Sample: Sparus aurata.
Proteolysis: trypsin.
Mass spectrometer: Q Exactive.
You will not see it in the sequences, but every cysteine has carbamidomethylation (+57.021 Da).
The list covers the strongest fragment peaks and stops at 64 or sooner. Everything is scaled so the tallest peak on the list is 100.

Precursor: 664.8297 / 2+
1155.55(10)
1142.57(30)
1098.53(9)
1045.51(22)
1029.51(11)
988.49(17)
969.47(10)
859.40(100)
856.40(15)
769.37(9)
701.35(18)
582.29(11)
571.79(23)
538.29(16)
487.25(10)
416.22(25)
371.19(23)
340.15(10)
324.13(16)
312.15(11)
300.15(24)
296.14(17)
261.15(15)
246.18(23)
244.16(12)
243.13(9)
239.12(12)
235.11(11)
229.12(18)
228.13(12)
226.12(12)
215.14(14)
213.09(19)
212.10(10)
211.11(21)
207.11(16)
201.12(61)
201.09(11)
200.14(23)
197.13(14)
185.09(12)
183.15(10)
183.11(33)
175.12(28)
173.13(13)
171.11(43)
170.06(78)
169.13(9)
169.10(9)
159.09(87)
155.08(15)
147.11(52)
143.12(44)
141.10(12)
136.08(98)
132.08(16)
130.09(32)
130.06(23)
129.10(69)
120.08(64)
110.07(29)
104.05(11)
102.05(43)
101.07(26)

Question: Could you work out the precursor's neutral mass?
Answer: (m/z − 1.00728) × 2 = 1327.645 Da.

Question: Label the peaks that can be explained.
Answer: y1 = 147.11; y2 = 246.18; y4 = 538.29; y5 = 701.35; y8 = 988.49; y9 = 1045.51; y10 = 1142.57; y10(2+) = 571.79; y1-18 = 129.10; y1-17 = 130.09; immonium E = 102.05; immonium Y = 136.08; immonium W = 159.09

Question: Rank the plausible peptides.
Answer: WPGSSLYYEVK
Assignment confidence: firm
Could also be: none

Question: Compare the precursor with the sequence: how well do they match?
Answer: The computed m/z is 664.8297; the error is therefore 0.0 ppm.

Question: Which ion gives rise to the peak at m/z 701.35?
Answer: The peak at m/z 701.35 is y5: the last 5 residues (YYEVK), charge 1+.